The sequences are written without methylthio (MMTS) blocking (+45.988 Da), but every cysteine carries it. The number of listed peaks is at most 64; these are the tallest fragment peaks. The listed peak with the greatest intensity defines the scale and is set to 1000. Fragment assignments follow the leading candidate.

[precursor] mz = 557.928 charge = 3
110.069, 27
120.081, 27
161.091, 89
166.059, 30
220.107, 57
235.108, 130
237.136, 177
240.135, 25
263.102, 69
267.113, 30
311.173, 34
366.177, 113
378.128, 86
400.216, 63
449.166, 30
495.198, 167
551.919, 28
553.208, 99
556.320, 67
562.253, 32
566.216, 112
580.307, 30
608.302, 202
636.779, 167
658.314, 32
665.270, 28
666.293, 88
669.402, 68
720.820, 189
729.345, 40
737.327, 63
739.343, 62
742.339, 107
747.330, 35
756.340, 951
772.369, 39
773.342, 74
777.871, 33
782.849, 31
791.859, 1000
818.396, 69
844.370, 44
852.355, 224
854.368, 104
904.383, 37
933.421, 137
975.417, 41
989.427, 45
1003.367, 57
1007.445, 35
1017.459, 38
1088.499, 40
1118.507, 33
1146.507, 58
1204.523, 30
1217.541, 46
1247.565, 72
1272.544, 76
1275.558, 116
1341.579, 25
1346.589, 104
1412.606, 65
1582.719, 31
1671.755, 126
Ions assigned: 161.091 [y2], 237.136 [b2], 240.135 [PAA internal], 267.113 [HE internal], 311.173 [PAAA internal], 366.177 [b3], 400.216 [y5], 551.919 [precursor-H2O+++], 556.320 [y6], 580.307 [a5], 608.302 [b5], 636.779 [b10++], 669.402 [y7], 720.820 [b12++], 739.343 [b6], 747.330 [b13-H2O++], 756.340 [b13++], 782.849 [b14-H2O++], 791.859 [b14++], 818.396 [y8], 854.368 [b7], 933.421 [y9], 1003.367 [b8], 1272.544 [b10], 1582.719 [b14], 1671.755 [precursor]
Candidate: VHEELMDCLRPAAAA (secure, 99%)
Chemical formula: C69H114N20O22S3; Bond coverage: 11 of 14; Source protein: PBP1-interacting protein XAC1 (XAC1, Q57Y88); Protein's organism: Trypanosoma brucei; Observed mass: 1670.762 Da; Order taken from the database: V1-H2, E4-L5, P11-A12

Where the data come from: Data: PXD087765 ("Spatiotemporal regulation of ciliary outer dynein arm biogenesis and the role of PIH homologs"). The origin of the sample is Trypanosoma brucei. The sample: genotype: PIH1D1 RNAi knockdown. Peptides were generated by digestion with trypsin. Spectrometer: TripleTOF 5600.